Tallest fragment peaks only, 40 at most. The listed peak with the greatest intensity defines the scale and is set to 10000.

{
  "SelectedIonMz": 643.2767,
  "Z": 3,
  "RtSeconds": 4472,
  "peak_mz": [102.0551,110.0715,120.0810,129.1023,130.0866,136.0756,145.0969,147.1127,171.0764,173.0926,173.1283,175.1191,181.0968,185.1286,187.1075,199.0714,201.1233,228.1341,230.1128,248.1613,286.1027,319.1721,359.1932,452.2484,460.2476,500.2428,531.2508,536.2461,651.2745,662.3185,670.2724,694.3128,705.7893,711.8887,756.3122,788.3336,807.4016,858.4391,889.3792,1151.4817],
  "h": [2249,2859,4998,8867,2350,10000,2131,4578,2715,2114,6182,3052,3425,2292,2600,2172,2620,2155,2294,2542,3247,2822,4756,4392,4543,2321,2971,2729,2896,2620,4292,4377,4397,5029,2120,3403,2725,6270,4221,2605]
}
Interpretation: ESSLTAGMDFTHDC[Carbamidomethyl]QTK
Estimated probability: 0.99
Not ruled out: none
PTMs: carbamidomethylation on C14; Formula: C78H122N22O31S2; Precursor mass error: -0.3 ppm; Cleavages seen: 10 of 16; Neutral mass: 1926.808 Da
Annotated peaks: 129.1023 y1-18, 173.1283 int(SL-28), 120.0810 imm F, 359.1932 y3-17, 147.1127 y1, 705.7893 y12^2, 670.2724 y11^2, 889.3792 y7, 788.3336 y6, 286.1027 b3-18, 651.2745 y5, 110.0715 imm H, 536.2461 y4, 201.1233 int(SL), 1151.4817 y9, 248.1613 y2, 130.0866 y1-17, 230.1128 int(QT), 102.0551 a1, 199.0714 b2-18, 145.0969 int(TA-28), 756.3122 y13^2, 173.0926 int(TA)

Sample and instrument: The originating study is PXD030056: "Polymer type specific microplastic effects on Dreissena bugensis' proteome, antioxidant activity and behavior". Biological source: Dreissena rostriformis bugensis. Digestive gland lysed in urea/thiourea/CHAPS buffer, sonicated, reduced, alkylated and trypsin-digested in solution; nano-LC on PepMap C18 (50 cm) with 170 min gradient; Q Exactive HF-X data-dependent acquisition, top 15. Sample details: material: digestive gland. Digestion: trypsin. Tandem mass spectra were obtained on Q Exactive HF-X.